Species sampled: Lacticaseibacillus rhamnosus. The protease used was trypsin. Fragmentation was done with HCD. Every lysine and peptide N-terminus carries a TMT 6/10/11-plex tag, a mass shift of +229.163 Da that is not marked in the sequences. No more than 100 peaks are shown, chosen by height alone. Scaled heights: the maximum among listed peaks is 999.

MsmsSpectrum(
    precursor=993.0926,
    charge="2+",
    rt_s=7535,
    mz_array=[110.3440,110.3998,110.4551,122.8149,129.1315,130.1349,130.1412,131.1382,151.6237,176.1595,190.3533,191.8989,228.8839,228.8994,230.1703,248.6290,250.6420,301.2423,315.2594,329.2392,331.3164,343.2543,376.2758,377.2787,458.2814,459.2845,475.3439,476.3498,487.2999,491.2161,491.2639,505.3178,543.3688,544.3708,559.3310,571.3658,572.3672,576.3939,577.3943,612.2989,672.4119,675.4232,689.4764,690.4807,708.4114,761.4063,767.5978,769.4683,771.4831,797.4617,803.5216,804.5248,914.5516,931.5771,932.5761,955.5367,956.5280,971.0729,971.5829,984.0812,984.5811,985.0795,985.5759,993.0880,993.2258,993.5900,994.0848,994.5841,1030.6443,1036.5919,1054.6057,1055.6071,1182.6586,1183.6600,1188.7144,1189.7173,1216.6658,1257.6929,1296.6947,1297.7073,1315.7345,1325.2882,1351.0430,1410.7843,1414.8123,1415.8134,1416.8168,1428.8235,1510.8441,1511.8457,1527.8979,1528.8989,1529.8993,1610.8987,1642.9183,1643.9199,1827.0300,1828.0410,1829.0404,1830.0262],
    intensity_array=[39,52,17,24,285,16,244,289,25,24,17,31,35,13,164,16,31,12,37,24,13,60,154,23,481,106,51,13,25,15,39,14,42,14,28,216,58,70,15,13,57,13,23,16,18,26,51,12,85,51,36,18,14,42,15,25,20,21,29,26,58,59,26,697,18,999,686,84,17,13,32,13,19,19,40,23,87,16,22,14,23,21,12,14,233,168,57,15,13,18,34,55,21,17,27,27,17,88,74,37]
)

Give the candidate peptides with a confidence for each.
IDIPEGTVQNLTVK [99%]

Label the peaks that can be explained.
376.2758	y1
475.3439	y2
576.3939	y3
689.4764	y4
803.5216	y5
931.5771	y6
1030.6443	y7
1188.7144	y9
1414.8123	y11
1527.8979	y12
1642.9183	y13
343.2543	b1
458.2814	b2
571.3658	b3
797.4617	b5
955.5367	b7
1054.6057	b8
1182.6586	b9
1296.6947	b10
1510.8441	b12
914.5516	y6-NH3
1036.5919	b8-H2O
315.2594	a1
543.3688	a3
769.4683	a5
984.0812	precursor-H2O^2
984.5811	precursor-NH3^2
993.0880	precursor^2
612.2989	internal-PEGTVQ
230.1703	whole tag
129.1315	tag reporter
130.1349	tag reporter
130.1412	tag reporter
131.1382	tag reporter
377.2787	y1 isotope
459.2845	b2 isotope
476.3498	y2 isotope
544.3708	a3 isotope
572.3672	b3 isotope
577.3943	y3 isotope
690.4807	y4 isotope
804.5248	y5 isotope
932.5761	y6 isotope
985.0795	precursor-NH3^2 isotope
985.5759	precursor-NH3^2 2nd isotope
993.5900	precursor^2 isotope
994.0848	precursor^2 2nd isotope
994.5841	precursor^2 3rd isotope
1055.6071	b8 isotope
1183.6600	b9 isotope
1189.7173	y9 isotope
1297.7073	b10 isotope
1415.8134	y11 isotope
1416.8168	y11 2nd isotope
1511.8457	b12 isotope
1528.8989	y12 isotope
1529.8993	y12 2nd isotope
1643.9199	y13 isotope
Looks chimeric with: VTELVPDESIVAEK [z=2] - y2 505.3178, b3 559.3310, b4 672.4119, y4 675.4232, b5 771.4831, y9 1216.6658, y10 1315.7345, y11 1428.8235